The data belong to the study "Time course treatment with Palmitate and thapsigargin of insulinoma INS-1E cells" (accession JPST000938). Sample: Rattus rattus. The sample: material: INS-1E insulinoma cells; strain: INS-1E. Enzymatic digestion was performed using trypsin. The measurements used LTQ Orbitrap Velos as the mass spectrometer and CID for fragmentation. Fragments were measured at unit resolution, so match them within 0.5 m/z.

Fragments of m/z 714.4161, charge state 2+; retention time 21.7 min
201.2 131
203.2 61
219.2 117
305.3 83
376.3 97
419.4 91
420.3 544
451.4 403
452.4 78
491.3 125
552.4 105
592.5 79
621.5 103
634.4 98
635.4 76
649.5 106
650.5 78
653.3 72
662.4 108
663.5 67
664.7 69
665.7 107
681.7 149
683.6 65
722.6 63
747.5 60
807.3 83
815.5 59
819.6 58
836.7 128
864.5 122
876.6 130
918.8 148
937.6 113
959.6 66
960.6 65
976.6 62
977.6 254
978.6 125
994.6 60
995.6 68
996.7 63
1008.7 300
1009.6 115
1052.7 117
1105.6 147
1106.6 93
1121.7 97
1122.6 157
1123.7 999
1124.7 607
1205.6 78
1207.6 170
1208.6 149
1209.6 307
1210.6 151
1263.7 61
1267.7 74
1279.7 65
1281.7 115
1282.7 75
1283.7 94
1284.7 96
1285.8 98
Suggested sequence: (+304.21)-DATNTGIK(+304.21)
How sure: 99%
Bond coverage: 7 of 7
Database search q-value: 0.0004
Neutral mass: 1426.818 Da
Residues whose order the peaks leave open: none
Fragment assignments:
201.2 131 ?
203.2 61 ?
219.2 117 ?
305.3 83 ?
376.3 97 ?
419.4 91 ?
420.3 544 b1
451.4 403 y1
452.4 78 y1+i
491.3 125 b2
552.4 105 ?
592.5 79 b3
621.5 103 y3
634.4 98 ?
635.4 76 ?
649.5 106 ?
650.5 78 ?
653.3 72 ?
662.4 108 ?
663.5 67 ?
664.7 69 ?
665.7 107 ?
681.7 149 ?
683.6 65 ?
722.6 63 y4
747.5 60 ?
807.3 83 ?
815.5 59 ?
819.6 58 y5-NH3
836.7 128 y5
864.5 122 b6
876.6 130 ?
918.8 148 ?
937.6 113 y6
959.6 66 b7-H2O
960.6 65 ?
976.6 62 ?
977.6 254 b7
978.6 125 b7+i
994.6 60 ?
995.6 68 ?
996.7 63 ?
1008.7 300 y7
1009.6 115 y7+i
1052.7 117 ?
1105.6 147 ?
1106.6 93 ?
1121.7 97 ?
1122.6 157 ?
1123.7 999 ?
1124.7 607 ?
1205.6 78 ?
1207.6 170 ?
1208.6 149 ?
1209.6 307 ?
1210.6 151 ?
1263.7 61 ?
1267.7 74 ?
1279.7 65 ?
1281.7 115 ?
1282.7 75 ?
1283.7 94 ?
1284.7 96 ?
1285.8 98 ?